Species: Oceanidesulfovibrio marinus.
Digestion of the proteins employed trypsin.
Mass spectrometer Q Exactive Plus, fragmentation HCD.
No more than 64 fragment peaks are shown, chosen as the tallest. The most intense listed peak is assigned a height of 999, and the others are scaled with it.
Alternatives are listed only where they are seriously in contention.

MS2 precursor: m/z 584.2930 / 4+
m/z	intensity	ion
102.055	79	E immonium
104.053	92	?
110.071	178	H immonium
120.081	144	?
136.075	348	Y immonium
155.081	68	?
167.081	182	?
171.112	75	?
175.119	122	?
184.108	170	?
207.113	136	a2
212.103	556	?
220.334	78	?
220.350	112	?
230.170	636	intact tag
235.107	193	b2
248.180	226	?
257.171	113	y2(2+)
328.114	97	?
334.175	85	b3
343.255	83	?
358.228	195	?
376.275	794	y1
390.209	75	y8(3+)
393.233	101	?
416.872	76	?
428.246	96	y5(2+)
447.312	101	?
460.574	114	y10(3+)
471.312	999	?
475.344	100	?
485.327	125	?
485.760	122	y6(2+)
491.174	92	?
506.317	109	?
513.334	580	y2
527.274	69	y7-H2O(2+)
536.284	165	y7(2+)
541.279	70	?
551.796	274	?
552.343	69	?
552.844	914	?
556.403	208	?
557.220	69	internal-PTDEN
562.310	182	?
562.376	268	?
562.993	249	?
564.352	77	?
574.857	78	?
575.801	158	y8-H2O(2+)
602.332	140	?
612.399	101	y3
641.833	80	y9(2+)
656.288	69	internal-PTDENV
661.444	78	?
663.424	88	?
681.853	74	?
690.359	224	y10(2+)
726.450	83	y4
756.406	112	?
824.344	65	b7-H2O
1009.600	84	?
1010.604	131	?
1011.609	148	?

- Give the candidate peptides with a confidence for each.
  YAVYDETIPNPTDENVHK[TMT6plex]
Confidence: 0.99
Other possibilities: none close

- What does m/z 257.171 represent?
  m/z 257.171 = y2(2+); the last 2 residues (HK), charge 2+.

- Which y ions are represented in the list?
  y1, y2, y3, y4, y5, y6, y7, y8, y9 and y10.